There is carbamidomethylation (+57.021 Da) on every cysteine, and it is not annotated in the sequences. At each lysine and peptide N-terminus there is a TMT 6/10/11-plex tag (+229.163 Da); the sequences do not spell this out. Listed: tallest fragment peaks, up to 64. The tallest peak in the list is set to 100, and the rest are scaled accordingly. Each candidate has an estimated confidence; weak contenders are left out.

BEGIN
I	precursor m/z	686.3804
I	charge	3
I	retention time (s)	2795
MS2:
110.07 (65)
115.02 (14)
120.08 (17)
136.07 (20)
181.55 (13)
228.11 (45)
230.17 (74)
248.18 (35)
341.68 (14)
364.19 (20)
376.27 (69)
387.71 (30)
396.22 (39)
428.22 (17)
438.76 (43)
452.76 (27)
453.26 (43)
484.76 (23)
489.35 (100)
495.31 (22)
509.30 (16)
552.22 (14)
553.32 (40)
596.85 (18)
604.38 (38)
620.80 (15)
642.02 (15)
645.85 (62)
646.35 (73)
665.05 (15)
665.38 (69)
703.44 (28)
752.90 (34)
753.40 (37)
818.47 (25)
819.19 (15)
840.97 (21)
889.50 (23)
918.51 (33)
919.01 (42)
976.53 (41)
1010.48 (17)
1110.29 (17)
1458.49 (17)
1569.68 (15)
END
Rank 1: M[+15.9949]RGHQLLSADVDIK
P(correct): 99%
PTMs: oxidation on M1 | Formula: C83[13C]8H155N23[15N]2O26S | Calculated monoisotopic mass: 2056.1505 Da | Precursor mass error: -15.1 ppm | From protein: Vesicle-fusing ATPase (Nsf, P46460) | Location: 414-427 | Residues whose order the peaks leave open: R2-H4
Interpreted peaks: 376.27 y1, 489.35 y2, 604.38 y3, 703.44 y4, 818.47 y5, 889.50 y6, 976.53 y7, 840.97 y13²⁺, 364.19 b4²⁺, 428.22 b5²⁺, 484.76 b6²⁺, 665.05 p-CH4SO³⁺, 110.07 immonium H, 230.17 tag ion

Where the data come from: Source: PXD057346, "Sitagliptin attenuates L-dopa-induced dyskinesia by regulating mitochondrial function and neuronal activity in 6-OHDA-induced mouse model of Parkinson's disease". The sample was obtained from Mus musculus. Sample conditions: run type: fraction series; material: striatum; mixed conditions: vehicle + L-dopa and sitagliptin + L-dopa; fraction: fraction 07. Proteolysis was carried out with trypsin. Instrument: Orbitrap Exploris 240, HCD.